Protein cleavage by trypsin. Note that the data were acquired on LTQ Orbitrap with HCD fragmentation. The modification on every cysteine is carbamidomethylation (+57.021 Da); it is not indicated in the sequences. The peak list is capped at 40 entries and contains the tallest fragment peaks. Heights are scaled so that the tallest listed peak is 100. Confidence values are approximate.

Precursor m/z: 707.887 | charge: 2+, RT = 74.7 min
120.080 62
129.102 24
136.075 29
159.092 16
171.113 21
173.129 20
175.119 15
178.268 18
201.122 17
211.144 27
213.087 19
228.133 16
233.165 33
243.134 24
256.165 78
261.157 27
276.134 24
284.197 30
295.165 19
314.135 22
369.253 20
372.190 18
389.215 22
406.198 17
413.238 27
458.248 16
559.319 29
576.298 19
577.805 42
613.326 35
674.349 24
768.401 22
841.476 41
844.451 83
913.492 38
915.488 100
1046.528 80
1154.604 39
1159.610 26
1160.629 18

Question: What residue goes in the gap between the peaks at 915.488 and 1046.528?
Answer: They sit 131.040 apart, and that matches methionine (M) (residue mass 131.040).

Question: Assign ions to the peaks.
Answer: y2+ (261.157) | y3+ (389.215) | y5+ (559.319) | y6+ (674.349) | y8+ (844.451) | y9+ (915.488) | y9++ (458.248) | y10+ (1046.528) | y11+ (1159.610) | b3+ (256.165) | b4+ (369.253) | y1-H2O+ (129.102) | y3-NH3+ (372.190) | internal-GI (171.113)

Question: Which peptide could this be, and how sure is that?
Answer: AALLMAGIDGIQNK 99%

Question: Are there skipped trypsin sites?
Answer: None present.

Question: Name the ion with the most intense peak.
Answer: Assignment for m/z 915.488: y9+, i.e. the last 9 residues (AGIDGIQNK), charge 1+.